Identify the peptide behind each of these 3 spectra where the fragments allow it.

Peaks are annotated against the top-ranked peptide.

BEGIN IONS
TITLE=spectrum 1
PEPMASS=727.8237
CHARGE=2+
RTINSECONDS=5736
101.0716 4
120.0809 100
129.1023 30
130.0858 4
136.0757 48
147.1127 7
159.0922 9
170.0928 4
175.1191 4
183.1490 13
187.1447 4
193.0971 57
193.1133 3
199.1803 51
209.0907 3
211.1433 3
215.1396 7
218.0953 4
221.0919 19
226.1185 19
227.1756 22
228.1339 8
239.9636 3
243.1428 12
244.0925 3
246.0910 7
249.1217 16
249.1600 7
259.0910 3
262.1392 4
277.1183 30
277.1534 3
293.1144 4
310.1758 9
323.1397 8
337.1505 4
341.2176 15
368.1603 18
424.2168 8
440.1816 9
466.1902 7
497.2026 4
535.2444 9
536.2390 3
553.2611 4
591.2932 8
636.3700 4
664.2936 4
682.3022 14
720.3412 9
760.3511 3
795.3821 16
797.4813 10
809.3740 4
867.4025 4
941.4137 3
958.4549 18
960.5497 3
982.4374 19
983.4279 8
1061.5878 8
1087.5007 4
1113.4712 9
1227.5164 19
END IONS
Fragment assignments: y(2) at 310.1758 | y(3) at 424.2168 | y(4) at 553.2611 | y(5) at 682.3022 | y(6) at 795.3821 | y(7) at 958.4549 | y(8) at 1087.5007 | b(2) at 221.0919 | b(3) at 368.1603 | b(4) at 497.2026 | y(4)-NH3 at 536.2390 | y(5)-H2O at 664.2936 | a(2) at 193.0971 | internal NK at 243.1428 | internal EN at 244.0925 | internal FE-CO at 249.1217 | internal YI-CO at 249.1600 | internal EE at 259.0910 | internal FE at 277.1183 | internal YI at 277.1534 | internal EY at 293.1144 | internal YFE at 440.1816 | Imm-F at 120.0809 | Imm-Y at 136.0757
Plausible peptides:
- GYFEYIEENKY, probability 0.90
Monoisotopic mass: 1453.6402 Da | Mass error: -5.0 ppm | Cleavage: one end was not made by the enzyme

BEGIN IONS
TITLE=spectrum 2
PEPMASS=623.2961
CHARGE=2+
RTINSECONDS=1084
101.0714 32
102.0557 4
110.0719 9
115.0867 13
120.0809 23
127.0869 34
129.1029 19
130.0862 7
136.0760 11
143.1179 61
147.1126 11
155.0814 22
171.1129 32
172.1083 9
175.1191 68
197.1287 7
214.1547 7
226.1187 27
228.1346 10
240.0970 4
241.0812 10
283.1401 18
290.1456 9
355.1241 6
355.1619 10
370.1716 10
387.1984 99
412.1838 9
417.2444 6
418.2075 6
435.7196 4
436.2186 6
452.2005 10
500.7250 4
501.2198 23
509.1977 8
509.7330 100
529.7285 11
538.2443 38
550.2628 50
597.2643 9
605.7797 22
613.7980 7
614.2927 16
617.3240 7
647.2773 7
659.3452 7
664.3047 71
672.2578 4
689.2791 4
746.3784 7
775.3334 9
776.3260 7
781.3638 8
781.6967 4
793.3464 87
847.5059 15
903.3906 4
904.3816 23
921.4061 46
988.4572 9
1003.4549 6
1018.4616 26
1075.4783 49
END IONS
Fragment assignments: y(1) at 175.1191 | y(2) at 290.1456 | y(3) at 387.1984 | y(4) at 550.2628 | y(5) at 664.3047 | y(6) at 793.3464 | y(7) at 921.4061 | y(8) at 1018.4616 | y(8)++ at 509.7330 | y(9) at 1075.4783 | y(9)++ at 538.2443 | b(2) at 171.1129 | b(3) at 228.1346 | y(3)-NH3 at 370.1716 | y(5)-NH3 at 647.2773 | y(6)-H2O at 775.3334 | y(6)-NH3 at 776.3260 | y(7)-H2O at 903.3906 | y(7)-NH3 at 904.3816 | y(7)-H2O++ at 452.2005 | y(8)-H2O++ at 500.7250 | y(8)-NH3++ at 501.2198 | y(9)-NH3++ at 529.7285 | b(5)-NH3 at 436.2186 | a(2) at 143.1179 | p-H2O++ at 614.2927 | internal GP-CO at 127.0869 | internal GP at 155.0814 | internal PQ at 226.1187 | internal GPQ at 283.1401 | internal PQE at 355.1619 | internal GPQE at 412.1838 | Imm-Q at 101.0714 | Imm-E at 102.0557 | Imm-Y at 136.0760
Plausible peptides:
- GLGPQENYPDR, probability 0.99
Monoisotopic mass: 1244.5786 Da | Mass error: -0.7 ppm | Cleavage: one end was not made by the enzyme

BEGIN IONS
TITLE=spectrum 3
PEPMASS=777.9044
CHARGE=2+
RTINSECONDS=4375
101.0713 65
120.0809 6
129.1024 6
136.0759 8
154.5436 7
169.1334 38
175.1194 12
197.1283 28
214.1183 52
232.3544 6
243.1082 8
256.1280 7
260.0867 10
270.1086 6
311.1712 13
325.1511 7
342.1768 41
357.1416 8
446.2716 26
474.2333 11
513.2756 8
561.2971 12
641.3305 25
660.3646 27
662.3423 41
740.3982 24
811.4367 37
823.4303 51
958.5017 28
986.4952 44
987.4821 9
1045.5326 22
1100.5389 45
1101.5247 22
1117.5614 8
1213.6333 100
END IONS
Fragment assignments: y(1) at 175.1194 | y(5) at 513.2756 | y(6) at 641.3305 | y(7) at 740.3982 | y(8) at 811.4367 | y(9) at 958.5017 | y(10) at 1045.5326 | y(12) at 1213.6333 | b(2) at 214.1183 | b(3) at 342.1768 | y(13)-H2O++ at 662.3423 | b(3)-NH3 at 325.1511 | internal NQ at 243.1082 | internal PAS at 256.1280 | internal PASFA at 474.2333 | Imm-Q at 101.0713 | Imm-F at 120.0809
Plausible peptides:
- VNQPASFAVQLN[-17.0265]GAR, probability 0.65
- VNQPASFAVQ[-17.0265]LNGAR, probability 0.05

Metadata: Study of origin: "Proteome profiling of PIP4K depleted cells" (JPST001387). Sample from Homo sapiens. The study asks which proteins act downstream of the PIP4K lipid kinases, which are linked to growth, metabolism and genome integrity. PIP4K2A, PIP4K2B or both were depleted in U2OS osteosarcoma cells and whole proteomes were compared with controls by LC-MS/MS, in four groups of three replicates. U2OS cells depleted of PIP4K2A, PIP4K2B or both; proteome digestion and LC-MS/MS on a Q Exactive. Proteins were cut into peptides with trypsin. The mass spectrometer used for acquisition was Q Exactive.